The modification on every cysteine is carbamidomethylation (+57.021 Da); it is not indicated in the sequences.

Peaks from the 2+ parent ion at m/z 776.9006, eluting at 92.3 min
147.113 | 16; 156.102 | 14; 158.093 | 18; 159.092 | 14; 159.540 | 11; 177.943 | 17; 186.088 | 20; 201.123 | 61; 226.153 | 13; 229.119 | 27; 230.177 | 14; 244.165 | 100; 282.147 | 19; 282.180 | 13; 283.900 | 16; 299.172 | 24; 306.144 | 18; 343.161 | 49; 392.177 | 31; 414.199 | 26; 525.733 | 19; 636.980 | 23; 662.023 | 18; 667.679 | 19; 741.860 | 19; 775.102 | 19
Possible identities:
- DINALIDYIYDPK (medium, 70%)
Precursor neutral mass: 1551.787 Da
Fragment assignments: y1 at 147.113, internal NA-CO at 158.093, internal NA at 186.088, a2 at 201.123, y2-H2O at 226.153, b2 at 229.119, y2 at 244.165, internal INA at 299.172, b3 at 343.161, b4 at 414.199

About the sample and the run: The material is from Madurella mycetomatis. Conditions of this sample: strain: MM55; material: mycelia; treatment: iron limitation; time: 7 days; medium: iron-deplete yeast nitrogen base with glucose and glutamine, pH 6.5; extract: SDS lysate, FASP tryptic digest. The enzyme used for digestion was trypsin. These are HCD spectra acquired on Q Exactive.